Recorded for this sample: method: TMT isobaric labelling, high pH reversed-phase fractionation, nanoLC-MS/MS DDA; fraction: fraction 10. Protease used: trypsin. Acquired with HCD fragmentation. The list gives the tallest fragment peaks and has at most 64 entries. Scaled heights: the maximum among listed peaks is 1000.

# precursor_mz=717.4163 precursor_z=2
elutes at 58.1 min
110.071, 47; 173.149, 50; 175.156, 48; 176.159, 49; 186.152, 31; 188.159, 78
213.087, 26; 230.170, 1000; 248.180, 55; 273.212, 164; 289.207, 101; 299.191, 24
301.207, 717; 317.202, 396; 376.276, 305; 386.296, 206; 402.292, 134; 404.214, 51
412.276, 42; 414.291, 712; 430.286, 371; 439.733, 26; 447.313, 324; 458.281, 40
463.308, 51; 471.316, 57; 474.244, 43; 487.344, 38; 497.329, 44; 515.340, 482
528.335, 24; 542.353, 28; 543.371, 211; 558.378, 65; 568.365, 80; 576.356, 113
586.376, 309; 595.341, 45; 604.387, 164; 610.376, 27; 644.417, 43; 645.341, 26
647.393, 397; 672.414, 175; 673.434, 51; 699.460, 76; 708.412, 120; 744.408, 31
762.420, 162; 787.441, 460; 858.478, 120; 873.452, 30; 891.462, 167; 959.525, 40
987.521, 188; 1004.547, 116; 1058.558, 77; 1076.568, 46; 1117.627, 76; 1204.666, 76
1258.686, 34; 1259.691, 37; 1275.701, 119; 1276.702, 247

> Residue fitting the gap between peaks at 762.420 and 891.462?
The separation is 129.042, consistent with glutamate (E) at residue mass 129.043.

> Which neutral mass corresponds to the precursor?
1432.818 Da, where the mass equals 2 times (m/z − 1.00728).

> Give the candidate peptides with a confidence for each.
[TMT6plex]-SLLEDAEAK[TMT6plex]
Chance of being right: 99%

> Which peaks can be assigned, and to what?
cleaved tag: 230.170
a1: 289.207
b1: 317.202
y1: 376.276
a2: 402.292
b2-H2O: 412.276
b2: 430.286
y2: 447.313
b3: 543.371
y3: 576.356
a4: 644.417
y4: 647.393
b4: 672.414
precursor-H2O²⁺: 708.412
y5-H2O: 744.408
y5: 762.420
b5: 787.441
b6: 858.478
y6-H2O: 873.452
y6: 891.462
a7: 959.525
b7: 987.521
y7: 1004.547
b8: 1058.558
y8: 1117.627

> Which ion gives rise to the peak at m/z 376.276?
That's y1 at m/z 376.276, in other words the last residue (K), charge 1+.